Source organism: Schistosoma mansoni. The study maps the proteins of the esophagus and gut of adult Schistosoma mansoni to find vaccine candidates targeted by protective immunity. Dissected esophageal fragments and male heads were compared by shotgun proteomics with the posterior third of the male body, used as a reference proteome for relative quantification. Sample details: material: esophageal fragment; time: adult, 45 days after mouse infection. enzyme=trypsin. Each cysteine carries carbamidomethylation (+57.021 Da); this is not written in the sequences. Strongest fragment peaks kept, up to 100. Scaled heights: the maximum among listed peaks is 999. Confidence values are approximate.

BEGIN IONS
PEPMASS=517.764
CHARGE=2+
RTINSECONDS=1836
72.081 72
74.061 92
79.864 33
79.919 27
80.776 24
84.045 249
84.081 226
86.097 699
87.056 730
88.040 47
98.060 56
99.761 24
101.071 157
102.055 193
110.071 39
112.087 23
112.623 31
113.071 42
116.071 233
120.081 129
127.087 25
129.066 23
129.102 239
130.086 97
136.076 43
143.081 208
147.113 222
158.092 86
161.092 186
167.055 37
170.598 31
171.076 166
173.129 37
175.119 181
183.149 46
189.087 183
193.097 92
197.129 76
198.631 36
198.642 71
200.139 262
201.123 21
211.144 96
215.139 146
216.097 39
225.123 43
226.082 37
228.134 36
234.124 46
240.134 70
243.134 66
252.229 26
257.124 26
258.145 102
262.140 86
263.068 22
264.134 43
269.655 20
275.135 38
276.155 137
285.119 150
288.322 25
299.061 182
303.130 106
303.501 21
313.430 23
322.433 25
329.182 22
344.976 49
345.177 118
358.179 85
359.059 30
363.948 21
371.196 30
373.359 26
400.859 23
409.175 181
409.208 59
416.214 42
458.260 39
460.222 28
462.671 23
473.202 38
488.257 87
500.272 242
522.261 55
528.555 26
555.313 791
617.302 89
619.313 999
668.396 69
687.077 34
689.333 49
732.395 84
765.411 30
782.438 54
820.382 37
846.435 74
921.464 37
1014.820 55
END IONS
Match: STNLPLM(ox)DK - near certain
Modified residues: oxidation on M7
Theoretical neutral mass: 1033.5114 Da
Identified fragments: imm T (74.061), imm K-NH3 (84.081), imm L/I (86.097), imm N (87.056), imm D (88.040), y1-H2O (129.102), y1-NH3 (130.086), y1 (147.113), a2 (161.092), b2-H2O (171.076), b2 (189.087), y2 (262.140), a3 (275.135), b3-H2O (285.119), b3 (303.130), int. TNL (329.182), y3-CH4SO (345.177), int. PLM(ox) (358.179), y3 (409.175), b4 (416.214), y4-CH4SO (458.260), y4 (522.261), y5-CH4SO (555.313), y5 (619.313), y6-CH4SO (668.396), y6 (732.395), y7-CH4SO (782.438), y7 (846.435)